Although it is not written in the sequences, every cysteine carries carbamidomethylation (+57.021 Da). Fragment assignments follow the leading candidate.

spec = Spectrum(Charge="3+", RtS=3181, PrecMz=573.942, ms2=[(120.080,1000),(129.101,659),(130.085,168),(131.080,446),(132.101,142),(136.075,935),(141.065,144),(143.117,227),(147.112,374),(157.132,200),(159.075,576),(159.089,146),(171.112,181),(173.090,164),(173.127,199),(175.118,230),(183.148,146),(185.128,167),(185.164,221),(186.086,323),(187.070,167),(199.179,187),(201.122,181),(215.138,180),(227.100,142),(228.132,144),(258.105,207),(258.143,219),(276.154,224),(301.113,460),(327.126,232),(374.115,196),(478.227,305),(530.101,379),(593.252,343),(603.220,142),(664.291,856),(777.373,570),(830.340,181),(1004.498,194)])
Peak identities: 147.11 y1 | 276.15 y2 | 478.23 y4 | 593.25 y5 | 664.29 y6 | 777.37 y7 | 1004.50 y10 | 159.08 b2 | 603.22 b6 | 830.34 b9 | 129.10 y1-H2O | 130.09 y1-NH3 | 258.14 y2-H2O | 141.07 b2-H2O | 327.13 b4-H2O | 131.08 a2 | 143.12 int. IG-CO | 157.13 int. IA-CO | 171.11 int. IG | 185.13 int. IA | 187.07 int. AD | 228.13 int. IGG | 258.11 int. AAD | 374.12 int. DEE
Best hit: SAADEEIGGLIADAMEK (very high)
Mods: none; Elemental formula: C71H118N18O29S; Explained intensity: 59%; Cleavage: one end was not made by the enzyme

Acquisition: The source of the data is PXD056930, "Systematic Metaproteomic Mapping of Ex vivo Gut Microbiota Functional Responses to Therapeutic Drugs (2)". The sample: organism: human gut metagenome; material: feces (ex vivo cultured gut microbiota). Proteolysis: trypsin. Setup: Orbitrap Exploris 480, HCD.